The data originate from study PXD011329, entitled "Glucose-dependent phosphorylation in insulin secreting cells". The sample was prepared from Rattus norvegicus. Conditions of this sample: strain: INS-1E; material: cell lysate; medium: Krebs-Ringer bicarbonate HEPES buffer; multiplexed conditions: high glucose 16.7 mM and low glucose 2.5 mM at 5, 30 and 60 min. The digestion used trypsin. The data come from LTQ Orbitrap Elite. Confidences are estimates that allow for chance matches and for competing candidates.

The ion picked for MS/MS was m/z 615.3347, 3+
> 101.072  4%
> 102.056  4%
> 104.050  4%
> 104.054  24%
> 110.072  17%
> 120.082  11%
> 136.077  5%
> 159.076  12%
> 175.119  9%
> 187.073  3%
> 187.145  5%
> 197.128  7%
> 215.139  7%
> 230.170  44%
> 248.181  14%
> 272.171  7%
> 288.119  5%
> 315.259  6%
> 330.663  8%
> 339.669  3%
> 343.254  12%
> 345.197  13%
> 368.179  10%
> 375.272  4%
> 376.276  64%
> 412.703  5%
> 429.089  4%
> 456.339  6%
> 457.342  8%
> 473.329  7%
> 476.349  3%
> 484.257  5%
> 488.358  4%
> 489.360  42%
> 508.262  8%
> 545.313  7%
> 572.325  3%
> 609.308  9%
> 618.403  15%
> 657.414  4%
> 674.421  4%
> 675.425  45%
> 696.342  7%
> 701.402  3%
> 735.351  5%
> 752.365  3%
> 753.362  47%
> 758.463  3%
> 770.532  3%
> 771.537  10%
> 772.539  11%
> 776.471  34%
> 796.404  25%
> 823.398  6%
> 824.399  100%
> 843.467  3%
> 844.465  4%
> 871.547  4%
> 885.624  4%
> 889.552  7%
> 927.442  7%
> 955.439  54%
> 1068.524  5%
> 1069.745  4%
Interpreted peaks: 376.276: y1 +K(tmt) | 489.360: y2 +L | 618.403: y3 +E | 675.425: y4 +G | 776.471: y5 +T | 889.552: y6 +L | 345.197: b1 +(tmt)-D | 508.262: b2 +Y | 609.308: b3 +T | 696.342: b4 +S | 753.362: b5 +G | 824.399: b6 +A | 955.439: b7 +M | 1068.524: b8 +L | 657.414: y4-18 | 758.463: y5-18 | 871.547: y6-18 | 735.351: b5-18 | 796.404: a6 | 927.442: a7 | 159.076: TG internal | 187.073: GE internal | 187.145: LT-28 internal | 197.128: LT-18 internal | 215.139: LT internal | 288.119: TGE internal | 102.056: E immonium | 104.054: M immonium | 136.077: Y immonium | 230.170: whole tag
Suggested sequence: (tmt)-DYTSGAMLTGELK(tmt) (confident)
Mods: a TMT 6/10/11-plex tag on the N-terminus and a TMT 6/10/11-plex tag on K13 | Precursor error: +1.1 ppm | Intensity explained: 74% | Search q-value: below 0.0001 | Protein: Tryptophan--tRNA ligase, cytoplasmic (Wars1, Q6P7B0) | Location: 423-435 | Organism: Rattus norvegicus